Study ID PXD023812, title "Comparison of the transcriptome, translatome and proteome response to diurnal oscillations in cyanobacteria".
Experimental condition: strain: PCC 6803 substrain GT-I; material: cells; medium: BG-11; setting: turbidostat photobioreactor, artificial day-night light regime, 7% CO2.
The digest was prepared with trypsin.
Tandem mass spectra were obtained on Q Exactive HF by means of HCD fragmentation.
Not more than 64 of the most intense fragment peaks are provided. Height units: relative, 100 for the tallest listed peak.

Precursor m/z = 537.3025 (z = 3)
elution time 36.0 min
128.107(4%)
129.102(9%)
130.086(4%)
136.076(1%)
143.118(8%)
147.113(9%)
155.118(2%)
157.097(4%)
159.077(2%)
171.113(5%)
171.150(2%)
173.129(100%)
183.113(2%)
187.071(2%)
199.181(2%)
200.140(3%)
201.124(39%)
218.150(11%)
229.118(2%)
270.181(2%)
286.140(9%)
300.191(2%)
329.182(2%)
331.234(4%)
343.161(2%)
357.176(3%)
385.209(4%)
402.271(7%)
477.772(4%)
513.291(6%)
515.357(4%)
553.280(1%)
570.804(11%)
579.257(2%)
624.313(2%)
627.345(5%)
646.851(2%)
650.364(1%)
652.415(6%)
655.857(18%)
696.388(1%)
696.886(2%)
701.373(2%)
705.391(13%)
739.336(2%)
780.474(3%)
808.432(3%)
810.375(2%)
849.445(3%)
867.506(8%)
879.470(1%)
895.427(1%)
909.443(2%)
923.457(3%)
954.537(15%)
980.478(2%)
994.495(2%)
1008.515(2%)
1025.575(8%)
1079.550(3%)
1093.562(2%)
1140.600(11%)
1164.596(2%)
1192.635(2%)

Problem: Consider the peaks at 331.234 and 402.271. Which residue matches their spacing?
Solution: The match is alanine (A): gap 71.037, residue mass 71.037.

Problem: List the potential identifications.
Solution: TVVGLDASSQHLALAK [99%]

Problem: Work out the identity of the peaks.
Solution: y1 = 147.113, y2 = 218.150, y3 = 331.234, y4 = 402.271, y5 = 515.357, y6 = 652.415, y7 = 780.474, y8 = 867.506, y9 = 954.537, y9^2 = 477.772, y10 = 1025.575, y10^2 = 513.291, y11 = 1140.600, y11^2 = 570.804, y12^2 = 627.345, y13^2 = 655.857, y14^2 = 705.391, b2 = 201.124, b3 = 300.191, y1-H2O = 129.102, y1-NH3 = 130.086, y2-H2O = 200.140, y13-H2O^2 = 646.851, y14-H2O^2 = 696.388, b2-H2O = 183.113, a2 = 173.129, int. GL-CO = 143.118, int. VG = 157.097, int. AS = 159.077, int. GL = 171.113, int. DA = 187.071, int. LD = 229.118, int. VGL = 270.181, int. GLD = 286.140, int. GLDA = 357.176, int. VGLD = 385.209, y14-H2O^2 13C = 696.886

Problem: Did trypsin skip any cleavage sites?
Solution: Missed cleavages: none.

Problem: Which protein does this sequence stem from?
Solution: Slr1618 protein (slr1618, P72896), residues 65 to 80.

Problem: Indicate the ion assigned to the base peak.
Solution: m/z 173.129 is due to a2, that is, the first 2 residues (TV), charge 1+, minus CO.

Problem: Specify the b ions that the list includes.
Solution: b2 and b3.